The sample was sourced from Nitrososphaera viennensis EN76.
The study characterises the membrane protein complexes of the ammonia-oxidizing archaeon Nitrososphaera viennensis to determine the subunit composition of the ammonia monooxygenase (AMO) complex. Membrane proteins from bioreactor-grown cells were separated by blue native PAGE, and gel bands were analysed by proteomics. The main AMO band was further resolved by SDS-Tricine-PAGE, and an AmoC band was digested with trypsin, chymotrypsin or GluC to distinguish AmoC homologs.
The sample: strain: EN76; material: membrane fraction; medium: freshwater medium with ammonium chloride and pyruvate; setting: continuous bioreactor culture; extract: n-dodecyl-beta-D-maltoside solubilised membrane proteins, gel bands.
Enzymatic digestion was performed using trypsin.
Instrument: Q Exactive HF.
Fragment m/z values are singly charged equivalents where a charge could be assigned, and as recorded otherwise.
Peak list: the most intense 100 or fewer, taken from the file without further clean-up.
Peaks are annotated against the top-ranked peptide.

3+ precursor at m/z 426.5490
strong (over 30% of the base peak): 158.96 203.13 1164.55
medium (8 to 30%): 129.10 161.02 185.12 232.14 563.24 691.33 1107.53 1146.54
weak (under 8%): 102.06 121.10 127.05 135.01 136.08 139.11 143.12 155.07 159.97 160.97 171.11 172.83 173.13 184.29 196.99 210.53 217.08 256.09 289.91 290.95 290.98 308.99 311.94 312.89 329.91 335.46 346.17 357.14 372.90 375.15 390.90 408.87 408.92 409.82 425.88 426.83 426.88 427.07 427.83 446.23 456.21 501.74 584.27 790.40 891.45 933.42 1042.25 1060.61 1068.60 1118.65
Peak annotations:
| m/z | ion |
|---|---|
| 232.14 | y2 +GR |
| 563.24 | y5 +SED |
| 691.33 | y6 +K |
| 346.17 | y6 2+ |
| 790.40 | y7 +V |
| 891.45 | y8 +T |
| 446.23 | y8 2+ |
| 1107.53 | y10 +SE |
| 1164.55 | y11 +G |
| 171.11 | b2 +IG |
| 501.74 | y9-H2O 2+ |
| 1146.54 | y11-H2O |
| 143.12 | a2 |
| 375.15 | int GSET |
| 102.06 | E immonium |
Proposed peptide: IGSETVKSEDGR
Certainty: 99%
Close rivals: n/a
Modified residues: none; Monoisotopic mass: 1276.6259 Da; Precursor mass error: -0.6 ppm; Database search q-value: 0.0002; Taxon: Nitrososphaera viennensis; Stretches of unproven order: S3-E4, S8-D10, G11-R12